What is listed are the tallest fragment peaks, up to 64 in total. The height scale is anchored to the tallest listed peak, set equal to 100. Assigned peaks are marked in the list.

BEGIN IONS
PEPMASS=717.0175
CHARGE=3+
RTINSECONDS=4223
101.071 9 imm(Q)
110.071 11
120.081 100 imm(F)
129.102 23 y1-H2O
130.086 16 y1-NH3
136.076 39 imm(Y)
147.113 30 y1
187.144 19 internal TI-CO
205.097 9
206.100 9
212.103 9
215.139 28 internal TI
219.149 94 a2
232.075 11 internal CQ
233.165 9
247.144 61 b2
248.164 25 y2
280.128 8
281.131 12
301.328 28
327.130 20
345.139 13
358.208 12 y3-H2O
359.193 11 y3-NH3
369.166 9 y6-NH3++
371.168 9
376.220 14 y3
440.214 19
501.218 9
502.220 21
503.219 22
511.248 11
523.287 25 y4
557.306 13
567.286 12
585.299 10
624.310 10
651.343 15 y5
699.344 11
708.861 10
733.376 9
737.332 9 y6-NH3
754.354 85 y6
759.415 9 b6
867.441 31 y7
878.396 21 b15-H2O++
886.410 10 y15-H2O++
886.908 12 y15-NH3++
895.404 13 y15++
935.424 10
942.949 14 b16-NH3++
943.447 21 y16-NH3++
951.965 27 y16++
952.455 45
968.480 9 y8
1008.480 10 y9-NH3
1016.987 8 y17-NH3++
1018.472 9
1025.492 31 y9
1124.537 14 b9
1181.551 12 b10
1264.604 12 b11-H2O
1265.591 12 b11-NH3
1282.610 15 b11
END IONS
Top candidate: VFIQRDYSDGTICQFQTK
Assignment confidence: 99%
PTMs: none | Chemical formula: C95H145N25O30S | Calculated monoisotopic mass: 2148.0310 Da | Backbone bonds with an ion: 12 of 17 | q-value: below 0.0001 | Precursor neutral mass: 2148.031 Da | Order taken from the database: V1-F2, Q4-D6, Y7-D9

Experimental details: The biological source of the sample is Mus musculus. Enzyme: trypsin. The peptide ions were fragmented by HCD; the mass spectrometer was Q Exactive HF.